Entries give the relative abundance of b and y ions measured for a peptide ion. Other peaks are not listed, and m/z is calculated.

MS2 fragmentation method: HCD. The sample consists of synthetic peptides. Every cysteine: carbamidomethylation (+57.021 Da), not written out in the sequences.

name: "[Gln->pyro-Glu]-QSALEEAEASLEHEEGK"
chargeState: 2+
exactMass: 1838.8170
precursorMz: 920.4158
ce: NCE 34
mz: [147.113, 204.134, 270.108, 333.177, 383.193, 462.219, 464.722, 500.241, 512.235, 564.762, 599.278, 600.281, 641.278, 664.802, 712.315, 728.321, 729.323, 785.865, 821.384, 841.405, 912.395, 928.437, 999.474, 1128.517, 1199.554, 1328.596, 1378.612, 1457.639, 1507.655, 1636.697]
ab: [70, 260, 90, 170, 999, 240, 20, 20, 539, 10, 649, 140, 280, 30, 140, 260, 80, 20, 10, 180, 20, 340, 400, 280, 370, 250, 20, 150, 20, 20]
annotation: ["y1", "y2", "b3", "y3", "b4", "y4", "y8^2", "y9^2", "b5", "y10^2", "y5", "y11^2", "b6", "y12^2", "b7", "y6", "y13^2", "y14^2", "y15^2", "y7", "b9", "y8", "y9", "y10", "y11", "y12", "b13", "y13", "b14", "b15"]

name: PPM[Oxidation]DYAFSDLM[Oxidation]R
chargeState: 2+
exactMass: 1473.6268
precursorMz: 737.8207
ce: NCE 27
mz: [175.119, 342.148, 435.238, 457.175, 620.238, 637.297, 640.768, 689.294, 691.276, 784.366, 855.403, 1018.466, 1040.403, 1133.493, 1280.529, 1377.581]
ab: [93, 46, 325, 186, 46, 93, 46, 999, 46, 139, 163, 209, 232, 116, 70, 46]
annotation: ["y1", "b3", "y3", "b4", "b5", "y5", "y10^2", "y11^2", "b6", "y6", "y7", "y8", "b9", "y9", "y10", "y11"]

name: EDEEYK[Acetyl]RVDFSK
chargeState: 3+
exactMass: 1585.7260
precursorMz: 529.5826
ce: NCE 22
mz: [147.113, 234.145, 245.077, 376.208, 381.213, 461.261, 496.240, 542.793, 595.309, 607.314, 671.836, 729.349]
ab: [20, 10, 40, 330, 50, 450, 110, 999, 50, 539, 340, 80]
annotation: ["y1", "y2", "b2", "y6^2", "y3", "y7^2", "y4", "y8^2", "y5", "y9^2", "y10^2", "y11^2"]

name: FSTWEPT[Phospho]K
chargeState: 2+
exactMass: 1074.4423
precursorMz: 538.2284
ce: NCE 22
mz: [147.113, 235.108, 336.155, 421.178, 425.180, 464.694, 522.235, 554.222, 651.277, 740.302, 841.349, 928.381]
ab: [80, 689, 50, 280, 370, 70, 50, 170, 90, 599, 999, 440]
annotation: ["y1", "b2", "b3", "y6^2", "y3", "y7^2", "b4", "y4", "b5", "y5", "y6", "y7"]

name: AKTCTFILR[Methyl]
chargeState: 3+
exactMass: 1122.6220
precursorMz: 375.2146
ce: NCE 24
mz: [189.135, 200.139, 208.155, 281.636, 281.689, 301.187, 302.219, 415.303, 461.218, 526.800, 562.265, 562.371, 663.419, 709.334]
ab: [180, 50, 50, 50, 20, 20, 729, 999, 60, 60, 190, 330, 50, 110]
annotation: ["y1", "b2", "y3^2", "b5^2", "y4^2", "b3", "y2", "y3", "b4", "y8^2", "b5", "y4", "y5", "b6"]

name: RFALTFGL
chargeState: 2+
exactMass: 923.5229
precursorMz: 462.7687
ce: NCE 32
mz: [132.102, 189.123, 304.177, 336.192, 375.214, 488.298, 589.346, 736.414, 793.436]
ab: [779, 929, 30, 110, 130, 370, 999, 549, 829]
annotation: ["y1", "y2", "b2", "y3", "b3", "b4", "b5", "b6", "b7"]

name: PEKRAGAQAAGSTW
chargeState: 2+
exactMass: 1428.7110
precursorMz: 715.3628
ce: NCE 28
mz: [205.097, 227.103, 306.145, 355.198, 393.177, 419.730, 450.198, 455.249, 490.767, 511.299, 519.278, 521.235, 562.794, 592.273, 602.315, 613.318, 639.357, 666.836, 710.394, 720.331, 838.453, 848.390, 909.490, 980.527, 1037.549, 1075.528, 1124.581, 1203.623, 1225.628]
ab: [320, 110, 599, 30, 40, 30, 40, 120, 340, 60, 360, 100, 649, 70, 280, 999, 40, 50, 90, 20, 170, 20, 240, 310, 220, 40, 220, 50, 80]
annotation: ["y1", "b2", "y2", "b3", "y3", "b8^2", "y4", "b9^2", "b10^2", "b4", "b11^2", "y5", "b12^2", "y6", "y12^2", "b13^2", "b6", "y13^2", "b7", "y7", "b8", "y9", "b9", "b10", "b11", "y11", "b12", "y12", "b13"]

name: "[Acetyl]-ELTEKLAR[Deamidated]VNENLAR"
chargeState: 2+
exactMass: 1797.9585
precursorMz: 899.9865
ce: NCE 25
mz: [175.119, 246.156, 285.145, 386.192, 473.283, 515.235, 602.326, 642.873, 643.330, 707.394, 716.369, 756.414, 757.918, 814.460, 815.437, 827.451, 972.522, 984.536, 1043.559, 1083.604, 1156.643, 1284.738, 1624.854]
ab: [200, 90, 70, 210, 250, 200, 70, 250, 80, 90, 669, 689, 270, 529, 999, 480, 500, 160, 849, 70, 709, 210, 70]
annotation: ["y1", "y2", "b2", "b3", "y4", "b4", "y5", "y11^2", "b5", "y12^2", "y6", "b6", "y13^2", "y14^2", "y7", "b7", "y8", "b8", "y9", "b9", "y10", "y11", "b14"]

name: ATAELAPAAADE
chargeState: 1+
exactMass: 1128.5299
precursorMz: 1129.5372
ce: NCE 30
mz: [173.092, 244.129, 263.087, 334.124, 373.172, 405.162, 486.256, 557.293, 573.251, 644.289, 654.346, 725.383, 796.420]
ab: [30, 30, 70, 30, 140, 80, 150, 100, 999, 120, 40, 50, 60]
annotation: ["b2", "b3", "y2", "y3", "b4", "y4", "b5", "b6", "y6", "y7", "b7", "b8", "b9"]